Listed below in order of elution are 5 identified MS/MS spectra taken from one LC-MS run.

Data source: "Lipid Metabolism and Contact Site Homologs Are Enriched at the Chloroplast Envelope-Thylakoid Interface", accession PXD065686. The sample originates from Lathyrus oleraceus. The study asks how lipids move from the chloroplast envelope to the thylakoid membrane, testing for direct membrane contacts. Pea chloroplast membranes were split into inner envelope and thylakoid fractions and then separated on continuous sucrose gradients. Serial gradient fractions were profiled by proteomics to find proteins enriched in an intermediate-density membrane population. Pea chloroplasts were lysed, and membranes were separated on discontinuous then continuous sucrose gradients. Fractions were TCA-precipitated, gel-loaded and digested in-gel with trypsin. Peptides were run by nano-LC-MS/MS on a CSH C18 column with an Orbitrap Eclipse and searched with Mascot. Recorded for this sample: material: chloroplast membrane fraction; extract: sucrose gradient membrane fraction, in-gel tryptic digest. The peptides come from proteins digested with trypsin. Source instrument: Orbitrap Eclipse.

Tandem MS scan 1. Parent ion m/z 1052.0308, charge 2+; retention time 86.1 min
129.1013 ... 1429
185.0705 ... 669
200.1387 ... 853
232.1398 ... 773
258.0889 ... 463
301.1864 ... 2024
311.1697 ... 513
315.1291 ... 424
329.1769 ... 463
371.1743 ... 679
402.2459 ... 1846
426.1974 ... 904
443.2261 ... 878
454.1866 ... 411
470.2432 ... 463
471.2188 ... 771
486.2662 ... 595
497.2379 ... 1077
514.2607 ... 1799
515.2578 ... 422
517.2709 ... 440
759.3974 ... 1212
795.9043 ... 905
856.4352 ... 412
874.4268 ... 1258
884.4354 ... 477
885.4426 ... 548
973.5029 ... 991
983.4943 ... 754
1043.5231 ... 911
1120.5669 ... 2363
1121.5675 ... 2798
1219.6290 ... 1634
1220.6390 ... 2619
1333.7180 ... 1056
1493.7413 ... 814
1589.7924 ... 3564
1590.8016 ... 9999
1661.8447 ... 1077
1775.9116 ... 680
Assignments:
232.14  y(2) +GR
402.25  y(4) +AV
517.27  y(5) +D
759.40  y(7) +EI
874.43  y(8) +D
973.50  y(9) +V
1120.57  y(10) +F
1219.63  y(11) +V
1589.79  y(14) +PC[Carbamidomethyl]I
200.14  b(2) +AK
329.18  b(3) +E
443.23  b(4) +N
514.26  b(5) +A
884.44  b(8) +PC[Carbamidomethyl]I
983.49  b(9) +V
311.17  b(3)-H2O
426.20  b(4)-NH3
497.24  b(5)-NH3
301.19  a(3)
486.27  a(5)
856.44  a(8)
1043.52  precursor-NH3++
258.09  int(PC[Carbamidomethyl])
315.13  int(ENA)
371.17  int(PC[Carbamidomethyl]I)
470.24  int(PC[Carbamidomethyl]IV)
1121.57  y(10) iso1
Ranked matches:
  AKENAPC[Carbamidomethyl]IVFVDEIDAVGR [secure, 99%]
Chemical formula: C91H147N25O30S

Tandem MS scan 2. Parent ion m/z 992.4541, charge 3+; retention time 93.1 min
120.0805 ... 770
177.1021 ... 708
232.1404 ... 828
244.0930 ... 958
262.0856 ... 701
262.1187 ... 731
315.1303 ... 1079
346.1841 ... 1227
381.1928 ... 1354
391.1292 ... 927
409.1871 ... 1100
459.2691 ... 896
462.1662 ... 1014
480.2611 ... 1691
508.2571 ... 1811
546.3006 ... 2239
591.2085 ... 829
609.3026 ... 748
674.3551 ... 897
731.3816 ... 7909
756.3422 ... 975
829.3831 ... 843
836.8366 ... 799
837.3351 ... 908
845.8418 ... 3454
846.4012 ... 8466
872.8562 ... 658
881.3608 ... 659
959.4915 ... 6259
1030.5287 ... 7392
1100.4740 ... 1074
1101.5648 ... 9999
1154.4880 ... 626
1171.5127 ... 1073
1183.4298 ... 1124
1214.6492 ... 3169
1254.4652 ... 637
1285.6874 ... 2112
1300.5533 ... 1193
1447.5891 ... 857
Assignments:
232.14  y(2) +GR
346.18  y(3) +N
459.27  y(4) +L
546.30  y(5) +S
674.36  y(6) +Q
731.38  y(7) +G
846.40  y(8) +D
959.49  y(9) +L
1030.53  y(10) +A
1101.56  y(11) +A
1214.65  y(12) +I
1285.69  y(13) +A
262.12  b(3) +GFG
409.19  b(4) +F
508.26  b(5) +V
609.30  b(6) +T
756.34  b(7) +M[Oxidation]
1100.47  b(10) +TNE
1171.51  b(11) +A
1300.55  b(12) +E
1447.59  b(13) +M[Oxidation]
829.38  y(8)-NH3
1154.49  b(11)-NH3
177.10  a(2)
381.19  a(4)
480.26  a(5)
244.09  int(NE)
262.09  int(M[Oxidation]N)
315.13  int(NEA)
391.13  int(EM[Oxidation]N)
462.17  int(AEM[Oxidation]N)
120.08  imm. F
Ranked matches:
  GFGFVTM[Oxidation]TNEAEM[Oxidation]NEAIAALDGQSLNGR [secure, 99%]
Chemical formula: C124H195N35O46S2

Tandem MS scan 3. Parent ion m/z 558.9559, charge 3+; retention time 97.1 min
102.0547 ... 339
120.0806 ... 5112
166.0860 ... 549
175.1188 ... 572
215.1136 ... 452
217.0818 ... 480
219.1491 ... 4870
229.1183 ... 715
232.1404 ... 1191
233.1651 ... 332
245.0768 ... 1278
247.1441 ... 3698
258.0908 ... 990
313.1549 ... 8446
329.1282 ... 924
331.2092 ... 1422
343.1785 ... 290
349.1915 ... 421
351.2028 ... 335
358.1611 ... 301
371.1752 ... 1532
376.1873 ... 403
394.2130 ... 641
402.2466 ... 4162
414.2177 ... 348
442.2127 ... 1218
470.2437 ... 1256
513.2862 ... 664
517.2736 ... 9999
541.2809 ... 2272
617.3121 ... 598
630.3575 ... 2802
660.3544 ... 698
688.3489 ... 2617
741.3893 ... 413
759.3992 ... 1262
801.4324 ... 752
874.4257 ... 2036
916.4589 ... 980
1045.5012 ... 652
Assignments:
175.12  y(1) +R
232.14  y(2) +G
331.21  y(3) +V
402.25  y(4) +A
517.27  y(5) +D
630.36  y(6) +I
759.40  y(7) +E
874.43  y(8) +D
329.13  b(3) +APC[Carbamidomethyl]
442.21  b(4) +I
541.28  b(5) +V
688.35  b(6) +F
801.43  b(7) +I
916.46  b(8) +D
1045.50  b(9) +E
215.11  y(2)-NH3
741.39  y(7)-H2O
414.22  a(4)
513.29  a(5)
660.35  a(6)
217.08  int(DE-CO)
219.15  int(VF-CO)
229.12  int(ID)
245.08  int(DE)
247.14  int(VF)
258.09  int(PC[Carbamidomethyl])
358.16  int(IDE)
371.18  int(PC[Carbamidomethyl]I)
376.19  int(FID)
470.24  int(PC[Carbamidomethyl]IV)
617.31  int(PC[Carbamidomethyl]IVF)
102.05  imm. E
120.08  imm. F
Ranked matches:
  APC[Carbamidomethyl]IVFIDEIDAVGR [secure, 99%]
Chemical formula: C74H119N19O23S

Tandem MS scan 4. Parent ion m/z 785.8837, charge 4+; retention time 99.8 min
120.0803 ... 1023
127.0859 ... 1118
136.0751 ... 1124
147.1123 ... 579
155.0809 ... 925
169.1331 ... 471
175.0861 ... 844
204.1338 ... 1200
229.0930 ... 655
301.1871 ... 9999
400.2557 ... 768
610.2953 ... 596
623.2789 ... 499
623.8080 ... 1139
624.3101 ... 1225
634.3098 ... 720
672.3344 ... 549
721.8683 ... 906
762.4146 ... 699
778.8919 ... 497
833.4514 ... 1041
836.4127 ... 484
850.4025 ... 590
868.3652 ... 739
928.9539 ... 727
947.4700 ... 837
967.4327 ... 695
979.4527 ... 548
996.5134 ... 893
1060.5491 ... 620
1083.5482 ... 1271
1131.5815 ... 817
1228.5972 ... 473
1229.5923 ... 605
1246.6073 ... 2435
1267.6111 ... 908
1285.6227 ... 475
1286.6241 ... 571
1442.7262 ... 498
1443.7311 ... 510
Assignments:
147.11  y(1) +K
204.13  y(2) +G
301.19  y(3) +P
400.26  y(4) +V
762.41  y(7) +TNF
833.45  y(8) +A
996.51  y(9) +Y
1083.55  y(10) +S
155.08  b(2) +GP
1060.55  b(10)
127.09  a(2)
229.09  int(NN)
610.30  int(PVNNNA)
120.08  imm. F
136.08  imm. Y
Ranked matches:
  GPLENLADHLSDPVNNNAWSYATNFVPGK [probable, 90%]
Chemical formula: C140H206N38O45

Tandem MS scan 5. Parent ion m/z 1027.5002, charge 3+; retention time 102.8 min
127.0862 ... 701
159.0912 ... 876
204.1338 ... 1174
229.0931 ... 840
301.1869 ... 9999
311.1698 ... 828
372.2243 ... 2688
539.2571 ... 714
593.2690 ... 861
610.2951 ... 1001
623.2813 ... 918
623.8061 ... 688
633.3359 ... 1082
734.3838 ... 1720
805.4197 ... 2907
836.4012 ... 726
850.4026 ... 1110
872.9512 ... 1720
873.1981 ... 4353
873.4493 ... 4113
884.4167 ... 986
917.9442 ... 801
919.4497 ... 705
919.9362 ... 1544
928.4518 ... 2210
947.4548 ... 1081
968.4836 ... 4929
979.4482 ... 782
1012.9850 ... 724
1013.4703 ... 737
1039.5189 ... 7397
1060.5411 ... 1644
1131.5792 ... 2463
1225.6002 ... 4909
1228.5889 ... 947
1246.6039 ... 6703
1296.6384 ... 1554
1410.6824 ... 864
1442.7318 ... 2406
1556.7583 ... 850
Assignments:
204.13  y(2) +GK
301.19  y(3) +P
372.22  y(4) +A
633.34  y(6) +NF
734.38  y(7) +T
805.42  y(8) +A
968.48  y(9) +Y
1039.52  y(10) +A
1225.60  y(11) +W
1296.64  y(12) +A
1410.68  y(13) +N
917.94  y(17)++
947.45  b(9)
1060.54  b(10) +L
1131.58  b(11) +A
1246.60  b(12) +D
623.81  b(12)++
1442.73  b(14) +PV
1556.76  b(15) +N
928.45  b(18)++ +NNA
1228.59  b(12)-H2O
884.42  b(17)-NH3++
919.45  b(18)-H2O++
919.94  b(18)-NH3++
1012.99  b(19)-NH3++
127.09  a(2)
229.09  int(NN)
311.17  int(PVN)
539.26  int(PVNNN)
610.30  int(PVNNNA)
159.09  imm. W
Ranked matches:
  GPIENLADHLADPVNNNAWAYATNFAPGK [secure, 99%]
Chemical formula: C138H202N38O43